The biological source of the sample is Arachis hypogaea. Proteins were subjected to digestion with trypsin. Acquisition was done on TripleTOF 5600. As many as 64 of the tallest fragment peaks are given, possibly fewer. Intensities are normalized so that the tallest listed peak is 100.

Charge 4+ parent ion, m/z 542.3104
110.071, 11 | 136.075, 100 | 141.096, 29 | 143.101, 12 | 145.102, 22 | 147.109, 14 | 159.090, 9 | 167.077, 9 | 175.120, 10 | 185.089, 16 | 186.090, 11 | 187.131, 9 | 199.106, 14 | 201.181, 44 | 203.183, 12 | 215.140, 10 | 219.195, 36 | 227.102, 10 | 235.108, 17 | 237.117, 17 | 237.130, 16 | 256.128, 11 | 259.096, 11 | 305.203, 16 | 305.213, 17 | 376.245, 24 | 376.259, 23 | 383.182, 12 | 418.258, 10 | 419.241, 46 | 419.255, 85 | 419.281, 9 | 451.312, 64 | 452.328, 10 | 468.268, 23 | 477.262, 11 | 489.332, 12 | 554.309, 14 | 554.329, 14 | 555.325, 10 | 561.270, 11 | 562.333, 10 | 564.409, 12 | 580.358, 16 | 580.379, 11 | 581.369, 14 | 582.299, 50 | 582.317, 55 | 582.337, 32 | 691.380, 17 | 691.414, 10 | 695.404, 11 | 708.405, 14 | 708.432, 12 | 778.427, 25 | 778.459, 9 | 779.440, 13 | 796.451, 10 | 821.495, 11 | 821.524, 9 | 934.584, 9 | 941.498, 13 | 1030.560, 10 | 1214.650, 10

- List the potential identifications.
  [iTRAQ8plex]-NYITYATTLLQEK[iTRAQ8plex]
Certainty: secure, 99%
Next best: none found

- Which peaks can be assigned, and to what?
  136.075: Y immonium; 305.213: intact tag; 419.255: b1; 451.312: y1; 554.329: a2; 580.358: y2; 582.317: b2; 691.380: y3-NH3; 695.404: b3; 778.427: b4-H2O; 796.451: b4; 821.495: y4; 934.584: y5; 941.498: b5-H2O; 1030.560: b6; 1214.650: b8-H2O

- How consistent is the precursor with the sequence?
  Calculation gives m/z 542.3121, hence an error of -3.2 ppm.

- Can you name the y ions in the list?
  y1, y2, y4 and y5.

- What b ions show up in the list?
  b1, b2, b3, b4 and b6.

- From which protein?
  DNA/RNA-binding protein Alba-like domain-containing protein (Ahy_B10g104298, A0A444X559), residues 31 to 43 (other genes whose proteins hold it: 2).